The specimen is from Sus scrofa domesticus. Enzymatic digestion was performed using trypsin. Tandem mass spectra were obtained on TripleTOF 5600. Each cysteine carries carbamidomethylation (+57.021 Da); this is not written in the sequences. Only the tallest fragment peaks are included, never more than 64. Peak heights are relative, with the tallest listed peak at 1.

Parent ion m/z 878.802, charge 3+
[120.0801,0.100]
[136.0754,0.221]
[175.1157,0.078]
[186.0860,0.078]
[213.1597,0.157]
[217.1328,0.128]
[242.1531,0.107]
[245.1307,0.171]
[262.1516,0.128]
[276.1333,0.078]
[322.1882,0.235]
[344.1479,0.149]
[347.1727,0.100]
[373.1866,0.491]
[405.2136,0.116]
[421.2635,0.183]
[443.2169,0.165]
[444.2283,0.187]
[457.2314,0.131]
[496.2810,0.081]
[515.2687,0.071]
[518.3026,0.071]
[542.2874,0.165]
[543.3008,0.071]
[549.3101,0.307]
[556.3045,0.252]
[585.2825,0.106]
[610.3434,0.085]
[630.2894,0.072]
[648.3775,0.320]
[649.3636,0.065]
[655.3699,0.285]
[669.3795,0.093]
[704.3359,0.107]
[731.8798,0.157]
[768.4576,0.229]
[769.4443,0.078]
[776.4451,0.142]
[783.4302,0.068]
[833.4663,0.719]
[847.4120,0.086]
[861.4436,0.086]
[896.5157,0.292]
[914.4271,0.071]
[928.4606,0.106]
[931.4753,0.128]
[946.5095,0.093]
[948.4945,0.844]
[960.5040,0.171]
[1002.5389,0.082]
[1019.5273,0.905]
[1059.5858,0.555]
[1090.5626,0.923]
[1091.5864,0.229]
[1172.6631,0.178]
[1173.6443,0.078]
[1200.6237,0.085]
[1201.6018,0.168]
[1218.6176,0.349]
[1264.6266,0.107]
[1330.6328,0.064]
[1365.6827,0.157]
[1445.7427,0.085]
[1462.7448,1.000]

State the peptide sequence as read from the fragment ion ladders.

The neutral mass is 2633.384 Da for the 3+ precursor at m/z 878.802.

Here is the y series, read from the C-terminus and starting from water plus a proton (19.018):
y1 175.1157: +156.0979 = R
y2 322.1882: +147.0725 = F
y3 421.2635: +99.0753 = V
y4 549.3101: +128.0466 = Q
y5 648.3775: +99.0674 = V
y6 776.4451: +128.0676 = Q
y7 833.4663: +57.0212 = G
y8 948.4945: +115.0282 = D
y9 1019.5273: +71.0328 = A
y10 1090.5626: +71.0353 = A
y11 1218.6176: +128.0550 = Q
y12 1365.6827: +147.0651 = F
y13 1462.7448: +97.0621 = P
MH+ - last y ion: 1171.65 = a gap that this step does not resolve

The b-ion series, read from the N-terminus, with a start of 1.007 (one proton):
b2 213.1597: +212.1524 = a gap that could be L/I + V
b? 542.2874: +329.1277 = a gap that this step does not resolve
b? 655.3699: +113.0825 = L/I
b? 768.4576: +113.0877 = L/I
b? 896.5157: +128.0581 = Q
b? 1059.5858: +163.0701 = Y
b? 1172.6631: +113.0773 = L/I

That gives [gap 212.1524][gap 329.1277]LLQYLPFQAADGQVQVFR; these steps do not settle the rest. L stands for leucine or isoleucine, which have the same mass.

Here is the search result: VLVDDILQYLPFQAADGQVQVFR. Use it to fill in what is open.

VL weighs 212.152, for the gap of 212.1524.
VDD weighs 329.122, for the gap of 329.1277.
The whole peptide comes to 2633.385 Da, against 2633.384 measured.

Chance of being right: 99%
Annotated peaks:
* 175.12 = y1
* 322.19 = y2
* 421.26 = y3
* 549.31 = y4
* 648.38 = y5
* 776.45 = y6
* 833.47 = y7
* 948.49 = y8
* 1019.53 = y9
* 1090.56 = y10
* 1218.62 = y11
* 1365.68 = y12
* 1462.74 = y13
* 731.88 = y13^2+
* 213.16 = b2
* 542.29 = b5
* 655.37 = b6
* 768.46 = b7
* 896.52 = b8
* 1059.59 = b9
* 1172.66 = b10
* 931.48 = y8-17
* 1200.62 = y11-18
* 1201.60 = y11-17
* 1445.74 = y13-17
* 861.44 = y15-17^2+
* 186.09 = int. GQ
* 217.13 = int. PF-28
* 242.15 = int. LQ
* 245.13 = int. PF
* 276.13 = int. FQ
* 344.15 = int. DDI
* 347.17 = int. FQA
* 373.19 = int. PFQ
* 405.21 = int. LQY
* 443.22 = int. LVDD
* 444.23 = int. PFQA
* 457.23 = int. DDIL
* 518.30 = int. ILQY
* 630.29 = int. PFQAAD
* 120.08 = Imm-F
* 136.08 = Imm-Y